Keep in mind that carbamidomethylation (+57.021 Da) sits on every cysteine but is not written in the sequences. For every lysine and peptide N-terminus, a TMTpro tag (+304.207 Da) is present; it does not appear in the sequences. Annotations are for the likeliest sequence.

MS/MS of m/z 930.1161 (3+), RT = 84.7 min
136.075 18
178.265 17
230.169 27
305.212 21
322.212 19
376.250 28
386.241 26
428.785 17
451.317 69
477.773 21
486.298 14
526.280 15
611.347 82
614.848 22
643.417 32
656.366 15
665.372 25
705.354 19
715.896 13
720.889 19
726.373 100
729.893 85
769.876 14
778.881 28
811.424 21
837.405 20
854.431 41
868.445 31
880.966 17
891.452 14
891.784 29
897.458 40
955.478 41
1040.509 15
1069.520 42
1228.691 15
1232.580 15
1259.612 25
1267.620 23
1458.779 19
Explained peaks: 451.317 y1 +K, 611.347 y2 +C, 726.373 y3 +D, 854.431 y4 +Q, 955.478 y5 +T, 1069.520 y6 +N, 1232.580 y7 +Y, 778.881 b11²⁺, 837.405 y4-NH3, 643.417 b3-H3PO4, 322.212 b3-H3PO4²⁺, 386.241 b4-H3PO4²⁺, 486.298 b6-H3PO4²⁺, 526.280 b6-H2O²⁺, 1228.691 b9-H3PO4, 614.848 b9-H3PO4²⁺, 665.372 b10-H3PO4²⁺, 705.354 b10-H2O²⁺, 1458.779 b11-H3PO4, 729.893 b11-H3PO4²⁺, 769.876 b11-H2O²⁺, 811.424 b12-H3PO4²⁺, 868.445 b13-H3PO4²⁺, 1040.509 b16-H3PO4²⁺, 897.458 precursor-H3PO4³⁺, 136.075 Y immonium, 305.212 intact tag
Putative IDs: {"RLS(ph)QISAGETEYNTQDCK": "95%"}
Chemical formula: C101[13C]14H189N28[15N]4O43PS; Calculated mass: 2787.3396 Da; Explained intensity: 77%; Backbone bonds with an ion: 7 of 17; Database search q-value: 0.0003; Observed mass: 2787.326 Da

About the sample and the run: Recorded for this sample: fraction: 6. The protease used was trypsin. Which fragmentation method? HCD.